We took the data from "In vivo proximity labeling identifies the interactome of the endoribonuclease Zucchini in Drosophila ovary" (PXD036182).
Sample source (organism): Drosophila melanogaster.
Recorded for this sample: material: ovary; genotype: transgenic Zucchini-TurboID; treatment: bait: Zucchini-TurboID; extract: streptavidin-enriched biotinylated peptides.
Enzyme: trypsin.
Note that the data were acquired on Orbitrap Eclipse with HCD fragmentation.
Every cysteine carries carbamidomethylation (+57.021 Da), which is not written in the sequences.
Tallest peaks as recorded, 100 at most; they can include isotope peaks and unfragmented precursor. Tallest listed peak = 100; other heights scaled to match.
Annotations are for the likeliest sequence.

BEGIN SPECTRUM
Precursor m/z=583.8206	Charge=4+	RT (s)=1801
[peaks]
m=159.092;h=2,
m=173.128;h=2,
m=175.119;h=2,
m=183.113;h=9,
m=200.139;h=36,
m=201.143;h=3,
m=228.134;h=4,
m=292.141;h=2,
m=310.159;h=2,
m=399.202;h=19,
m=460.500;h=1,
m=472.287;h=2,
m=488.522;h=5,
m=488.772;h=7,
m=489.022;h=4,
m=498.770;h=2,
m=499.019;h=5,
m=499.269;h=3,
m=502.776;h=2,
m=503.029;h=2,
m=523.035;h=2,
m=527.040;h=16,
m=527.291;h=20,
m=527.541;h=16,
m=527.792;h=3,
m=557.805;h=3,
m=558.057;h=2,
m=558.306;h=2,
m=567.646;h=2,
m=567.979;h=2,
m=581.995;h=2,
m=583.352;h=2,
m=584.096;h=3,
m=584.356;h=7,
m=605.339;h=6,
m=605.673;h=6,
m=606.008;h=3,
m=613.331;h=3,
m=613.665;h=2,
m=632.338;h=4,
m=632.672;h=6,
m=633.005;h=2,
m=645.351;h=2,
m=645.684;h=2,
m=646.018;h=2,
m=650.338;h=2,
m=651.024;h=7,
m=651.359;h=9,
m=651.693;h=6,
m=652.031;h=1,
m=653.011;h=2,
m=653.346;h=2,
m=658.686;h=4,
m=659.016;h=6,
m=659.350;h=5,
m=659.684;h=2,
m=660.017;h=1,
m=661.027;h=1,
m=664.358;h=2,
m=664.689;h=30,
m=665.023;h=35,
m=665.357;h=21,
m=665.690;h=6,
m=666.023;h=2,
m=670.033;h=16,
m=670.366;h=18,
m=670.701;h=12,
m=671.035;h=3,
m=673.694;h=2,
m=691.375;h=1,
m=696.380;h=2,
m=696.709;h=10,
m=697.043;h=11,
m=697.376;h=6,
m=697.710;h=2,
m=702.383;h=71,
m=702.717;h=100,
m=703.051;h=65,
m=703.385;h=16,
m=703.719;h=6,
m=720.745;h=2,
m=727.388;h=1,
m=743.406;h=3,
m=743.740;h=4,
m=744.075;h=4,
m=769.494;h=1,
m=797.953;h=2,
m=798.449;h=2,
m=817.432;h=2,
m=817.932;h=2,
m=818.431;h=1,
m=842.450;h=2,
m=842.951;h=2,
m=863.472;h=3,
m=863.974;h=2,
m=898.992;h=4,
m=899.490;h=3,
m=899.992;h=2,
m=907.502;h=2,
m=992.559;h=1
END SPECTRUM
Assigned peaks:
  472.287 y4
  992.559 y8
  907.502 y15++
  605.339 y15+++
  651.024 y16+++
  670.033 y17+++
  502.776 y17++++
  702.383 y18+++
  527.040 y18++++
  228.134 b2
  797.953 y13-NH3++
  863.472 y14-NH3++
  898.992 y15-NH3++
  200.139 a2
  292.141 int(PGH)
  201.143 a2 13C
  503.029 y17++++ 13C
  527.291 y18++++ 13C
  527.541 y18++++ 13C2
  527.792 y18++++ 13C3
  605.673 y15+++ 13C
  606.008 y15+++ 13C2
  651.359 y16+++ 13C
  651.693 y16+++ 13C2
  652.031 y16+++ 13C3
  670.366 y17+++ 13C
  670.701 y17+++ 13C2
  671.035 y17+++ 13C3
  702.717 y18+++ 13C
  703.051 y18+++ 13C2
  703.385 y18+++ 13C3
  798.449 y13-NH3++ 13C
  863.974 y14-NH3++ 13C
  899.490 y15-NH3++ 13C
  899.992 y15-NH3++ 13C2
Putative IDs:
1) NLPGHAMGHRIRIMLYPSRI (probable)
Modifications: none
Molecular formula: C103H170N34O24S2
Mass error: -1.5 ppm
Explained intensity: 61%
Backbone bonds with an ion: 6 of 19
Organism: Drosophila melanogaster
Neutral mass: 2331.253 Da
Order not fixed by the main ion series: N1-L2, A6-R12, I13-Y16, P17-I20